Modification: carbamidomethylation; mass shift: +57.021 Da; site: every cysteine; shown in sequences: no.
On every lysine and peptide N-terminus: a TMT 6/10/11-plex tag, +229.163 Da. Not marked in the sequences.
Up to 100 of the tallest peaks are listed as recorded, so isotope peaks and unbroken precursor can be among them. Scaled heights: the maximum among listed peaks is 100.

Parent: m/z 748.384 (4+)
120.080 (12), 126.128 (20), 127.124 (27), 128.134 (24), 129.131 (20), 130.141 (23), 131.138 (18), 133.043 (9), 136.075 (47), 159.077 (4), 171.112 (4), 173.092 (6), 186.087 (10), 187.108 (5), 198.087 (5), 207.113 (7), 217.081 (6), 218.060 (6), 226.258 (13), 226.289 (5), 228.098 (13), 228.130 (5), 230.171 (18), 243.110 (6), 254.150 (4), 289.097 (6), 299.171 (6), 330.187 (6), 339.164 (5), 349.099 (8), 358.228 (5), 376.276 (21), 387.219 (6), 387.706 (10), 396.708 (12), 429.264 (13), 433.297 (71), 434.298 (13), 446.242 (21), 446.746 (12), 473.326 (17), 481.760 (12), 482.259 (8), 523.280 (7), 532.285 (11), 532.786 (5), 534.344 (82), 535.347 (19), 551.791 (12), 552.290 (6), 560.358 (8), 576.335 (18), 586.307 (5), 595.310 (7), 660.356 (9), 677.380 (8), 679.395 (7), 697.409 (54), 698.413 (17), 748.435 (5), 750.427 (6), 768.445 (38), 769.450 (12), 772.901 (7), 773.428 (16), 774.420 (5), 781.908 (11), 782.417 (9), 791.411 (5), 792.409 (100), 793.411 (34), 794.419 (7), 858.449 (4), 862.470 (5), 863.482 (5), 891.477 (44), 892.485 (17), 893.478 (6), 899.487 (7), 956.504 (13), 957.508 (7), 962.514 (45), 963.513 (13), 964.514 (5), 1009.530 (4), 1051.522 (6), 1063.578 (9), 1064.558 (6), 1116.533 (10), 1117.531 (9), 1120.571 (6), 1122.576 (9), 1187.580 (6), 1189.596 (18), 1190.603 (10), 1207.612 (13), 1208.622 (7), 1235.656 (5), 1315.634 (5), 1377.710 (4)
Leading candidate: QAFTDVATGSLGQGLGAACGMAYTGK 99%
Modified residues: only the fixed ones
Formula: C123[13C]8H210N32[15N]2O41S2
Theoretical neutral mass: 2989.5043 Da
Backbone bonds with an ion: 20 of 25
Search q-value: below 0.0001
Protein match: Transketolase (TKT, P29401)
Location: 115-140
Protein's organism: Homo sapiens
Fragment assignments: 120.080 immonium F, 126.128 tag reporter, 127.124 tag reporter, 128.134 tag reporter, 129.131 tag reporter, 130.141 tag reporter, 131.138 tag reporter, 133.043 immonium C(cam), 136.075 immonium Y, 159.077 TG internal, 171.112 VA internal, 173.092 AT internal, 186.087 GQ internal, 217.081 TD internal, 218.060 CG internal, 230.171 tag ion, 243.110 GQG internal, 289.097 ACG internal, 299.171 LGQ internal, 349.099 CGM internal, 358.228 b1, 376.276 y1, 429.264 b2, 433.297 y2, 434.298 y2 M+1, 534.344 y3, 535.347 y3 M+1, 576.335 b3, 660.356 b4-17, 677.380 b4, 679.395 y4-18, 697.409 y4, 698.413 y4 M+1, 750.427 y5-18, 768.445 y5, 769.450 y5 M+1, 792.409 b5, 793.411 b5 M+1, 794.419 b5 M+2, 863.482 a6, 891.477 b6, 892.485 b6 M+1, 899.487 y6, 956.504 y7, 957.508 y7 M+1, 962.514 b7, 963.513 b7 M+1, 964.514 b7 M+2, 1116.533 y8, 1117.531 y8 M+1, 1120.571 b9, 1187.580 y9, 1189.596 b10-18, 1190.603 b10-18 M+1, 1207.612 b10, 1208.622 b10 M+1, 1315.634 y11, 1377.710 b12

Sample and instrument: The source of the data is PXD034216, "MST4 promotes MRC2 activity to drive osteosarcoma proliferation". The sample originates from Homo sapiens. Experimental condition: strain: SaOS-2; material: osteosarcoma cells; tmt mix: MST4 overexpression and empty vector control, three replicates each. Protein digestion was performed with trypsin. Instrument and fragmentation method: Orbitrap Fusion, HCD.